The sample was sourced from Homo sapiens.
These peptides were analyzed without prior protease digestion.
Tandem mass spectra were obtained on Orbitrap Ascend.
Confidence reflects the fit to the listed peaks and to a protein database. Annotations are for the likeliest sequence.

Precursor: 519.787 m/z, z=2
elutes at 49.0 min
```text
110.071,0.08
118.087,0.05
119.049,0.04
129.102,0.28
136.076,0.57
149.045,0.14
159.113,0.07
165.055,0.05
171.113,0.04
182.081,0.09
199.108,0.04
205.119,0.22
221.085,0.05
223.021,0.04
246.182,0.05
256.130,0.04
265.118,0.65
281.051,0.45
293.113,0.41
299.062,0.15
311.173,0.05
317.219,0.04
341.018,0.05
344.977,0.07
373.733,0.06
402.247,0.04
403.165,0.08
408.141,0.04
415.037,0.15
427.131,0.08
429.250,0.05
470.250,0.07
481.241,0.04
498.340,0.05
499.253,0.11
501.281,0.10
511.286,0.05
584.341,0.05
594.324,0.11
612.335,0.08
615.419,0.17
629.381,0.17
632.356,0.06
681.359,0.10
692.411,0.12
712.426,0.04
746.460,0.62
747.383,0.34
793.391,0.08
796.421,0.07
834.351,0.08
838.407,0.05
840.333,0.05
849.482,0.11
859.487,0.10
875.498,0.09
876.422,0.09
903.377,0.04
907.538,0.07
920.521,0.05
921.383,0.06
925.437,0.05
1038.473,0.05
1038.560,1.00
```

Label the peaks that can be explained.
m/z 118.087: y1+ +V
m/z 246.182: y2+ +K
m/z 317.219: y3+ +A
m/z 615.419: y6+ +GKI
m/z 746.460: y7+ +M
m/z 373.733: y7++
m/z 875.498: y8+ +E
m/z 293.113: b2+ +YE
m/z 793.391: b7+
m/z 429.250: y8-H2O++
m/z 265.118: a2+
m/z 1038.560: precursor+
m/z 136.076: immonium Y

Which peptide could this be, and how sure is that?
YEMGKIAKV
Certainty: near certain
Probably co-isolated: YEDMVRQV [z=2] - y3+ 402.247, b3+ 408.141, y5+ 632.356, y6+ 747.383, y7+ 876.422